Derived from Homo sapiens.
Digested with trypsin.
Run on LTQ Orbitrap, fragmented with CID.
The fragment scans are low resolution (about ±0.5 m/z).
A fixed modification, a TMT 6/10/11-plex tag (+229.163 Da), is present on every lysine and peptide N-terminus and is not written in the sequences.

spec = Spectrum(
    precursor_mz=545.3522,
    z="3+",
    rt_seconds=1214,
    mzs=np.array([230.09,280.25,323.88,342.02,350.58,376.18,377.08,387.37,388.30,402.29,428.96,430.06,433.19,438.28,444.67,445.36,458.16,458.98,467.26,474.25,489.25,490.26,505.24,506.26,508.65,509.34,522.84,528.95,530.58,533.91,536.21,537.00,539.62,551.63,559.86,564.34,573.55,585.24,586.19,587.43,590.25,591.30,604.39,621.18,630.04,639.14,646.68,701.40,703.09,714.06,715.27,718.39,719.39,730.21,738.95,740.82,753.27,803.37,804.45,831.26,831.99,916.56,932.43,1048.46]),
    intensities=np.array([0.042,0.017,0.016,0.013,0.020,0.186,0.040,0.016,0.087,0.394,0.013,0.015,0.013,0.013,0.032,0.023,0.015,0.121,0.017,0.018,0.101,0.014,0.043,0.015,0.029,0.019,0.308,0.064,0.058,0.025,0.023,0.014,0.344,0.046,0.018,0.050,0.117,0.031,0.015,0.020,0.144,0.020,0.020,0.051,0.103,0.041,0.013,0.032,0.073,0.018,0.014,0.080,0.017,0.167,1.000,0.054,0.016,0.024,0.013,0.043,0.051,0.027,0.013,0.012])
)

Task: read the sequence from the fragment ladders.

The precursor, m/z 545.3522 with charge state 3+, has neutral mass 1633.035 Da.

Start at 19.018 (water plus a proton) and follow the y series from the C-terminus:
y1 376.18: +357.16 = K(+229.16)
y2 489.25: +113.07 = L/I
y3 590.25: +101.00 = T
y4 718.39: +128.14 = Q
MH+ exceeds the last y ion by 915.65, corresponding to a stretch that the mass alone does not identify

b series from the N-terminal end, starting value H+ (1.007):
b ion 803.37: +802.36 = a stretch that the mass alone does not identify
b ion 916.56: +113.19 = L/I

Partial sequence: (802.36 Da)LQTLK. L stands for leucine or isoleucine, which have the same mass.

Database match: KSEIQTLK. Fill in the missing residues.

802.36: (+229.16)-K(+229.16)SE, 802.495 by calculation
The whole peptide comes to 1633.038 Da, against 1633.035 measured.

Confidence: 0.99
Peaks accounted for: 376.18 -> y1; 377.08 -> y1 iso1; 402.29 -> b3 2+; 458.98 -> b4 2+; 489.25 -> y2; 490.26 -> y2 iso1; 522.84 -> b5 2+; 539.62 -> p-H2O 3+; 564.34 -> b6-H2O 2+; 573.55 -> b6 2+; 590.25 -> y3; 591.30 -> y3 iso1; 630.04 -> b7 2+; 701.40 -> y4-NH3; 718.39 -> y4; 719.39 -> y4 iso1; 803.37 -> b3; 804.45 -> b3 iso1; 916.56 -> b4